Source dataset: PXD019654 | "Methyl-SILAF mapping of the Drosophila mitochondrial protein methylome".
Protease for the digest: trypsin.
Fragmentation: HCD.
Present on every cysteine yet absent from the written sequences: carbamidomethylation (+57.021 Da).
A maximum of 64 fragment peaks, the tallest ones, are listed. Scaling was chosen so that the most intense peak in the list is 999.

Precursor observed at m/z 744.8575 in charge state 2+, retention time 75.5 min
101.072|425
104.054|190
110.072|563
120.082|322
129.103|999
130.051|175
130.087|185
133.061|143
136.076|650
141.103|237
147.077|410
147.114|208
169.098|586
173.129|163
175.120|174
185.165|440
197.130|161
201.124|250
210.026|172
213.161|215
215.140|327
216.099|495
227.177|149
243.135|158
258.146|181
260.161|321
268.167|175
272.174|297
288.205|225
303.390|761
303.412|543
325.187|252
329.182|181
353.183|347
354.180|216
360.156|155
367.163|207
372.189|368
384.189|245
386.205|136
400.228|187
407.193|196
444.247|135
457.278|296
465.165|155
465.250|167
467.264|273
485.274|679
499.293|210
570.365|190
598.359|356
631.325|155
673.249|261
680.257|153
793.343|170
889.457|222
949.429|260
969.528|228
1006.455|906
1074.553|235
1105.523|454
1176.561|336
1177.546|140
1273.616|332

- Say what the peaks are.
  y1-H2O+ at 129.103 | y1-NH3+ at 130.087 | y1+ at 147.114 | b2+ at 216.099 | y2-H2O+ at 258.146 | internal-PAV at 268.167 | internal-PAVG at 325.187 | b4-NH3+ at 367.163 | b4+ at 384.189 | b5-H2O+ at 465.250 | y5+ at 680.257 | y6+ at 793.343 | y8+ at 949.429 | y9+ at 1006.455 | y10+ at 1105.523 | y11+ at 1176.561 | y12+ at 1273.616

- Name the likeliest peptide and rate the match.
  TNPAVGGVLECDEK
Confidence in the match: 0.99

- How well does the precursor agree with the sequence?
  Theory gives m/z 744.8536; the error is then +5.3 ppm.

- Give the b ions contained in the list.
  b2 and b4.

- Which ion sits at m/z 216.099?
  What appears at m/z 216.099 is b2+, namely the first 2 residues (TN), charge 1+.

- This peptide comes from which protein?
  Dehydrogenase/reductase 4 (Dhrs4, Q9VRJ4), residues 158 to 171.